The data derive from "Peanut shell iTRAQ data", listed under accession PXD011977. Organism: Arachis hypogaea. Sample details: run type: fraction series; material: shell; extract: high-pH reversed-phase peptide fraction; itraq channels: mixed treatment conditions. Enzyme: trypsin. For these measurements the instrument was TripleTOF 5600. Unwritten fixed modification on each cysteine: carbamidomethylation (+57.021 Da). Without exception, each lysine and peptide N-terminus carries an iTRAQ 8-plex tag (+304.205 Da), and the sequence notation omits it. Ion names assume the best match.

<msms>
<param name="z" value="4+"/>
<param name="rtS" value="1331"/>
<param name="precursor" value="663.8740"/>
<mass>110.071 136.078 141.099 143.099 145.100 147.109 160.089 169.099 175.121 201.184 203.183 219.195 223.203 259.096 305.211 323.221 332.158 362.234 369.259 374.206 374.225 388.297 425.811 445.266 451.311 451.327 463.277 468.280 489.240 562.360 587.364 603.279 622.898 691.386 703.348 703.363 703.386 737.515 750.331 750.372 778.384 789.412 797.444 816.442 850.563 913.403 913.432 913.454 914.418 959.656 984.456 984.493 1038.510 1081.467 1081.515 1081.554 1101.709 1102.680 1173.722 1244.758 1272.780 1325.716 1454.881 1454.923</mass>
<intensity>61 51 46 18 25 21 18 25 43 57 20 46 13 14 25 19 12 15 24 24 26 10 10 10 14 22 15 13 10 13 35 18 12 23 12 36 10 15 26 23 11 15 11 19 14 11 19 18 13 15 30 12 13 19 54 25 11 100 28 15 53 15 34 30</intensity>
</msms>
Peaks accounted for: 175.121 = y1 +R; 489.240 = y4 +DAQ; 603.279 = y5 +N; 913.403 = y7 +YF; 984.456 = y8 +A; 1081.515 = y9 +P; 737.515 = b1 +K; 369.259 = b1(2+); 1102.680 = b4 +IHD; 1173.722 = b5 +A; 587.364 = b5(2+); 1272.780 = b6 +V; 1454.881 = b8-H2O; 959.656 = a3; 332.158 = int(PAY); 110.071 = H immonium; 136.078 = Y immonium; 305.211 = tag ion
Peptide: KIHDAVVTVPAYFNDAQR
Chance of being right: 0.99
Could also be: none
Mods: only the fixed ones
Chemical formula: C106[13C]14H190N32[15N]2O33
Monoisotopic mass: 2651.4645 Da
Precursor error: +0.9 ppm
Share of listed intensity explained: 41%
Residues whose order the peaks leave open: I2-D4, V7-V9, Y12-F13, D15-Q17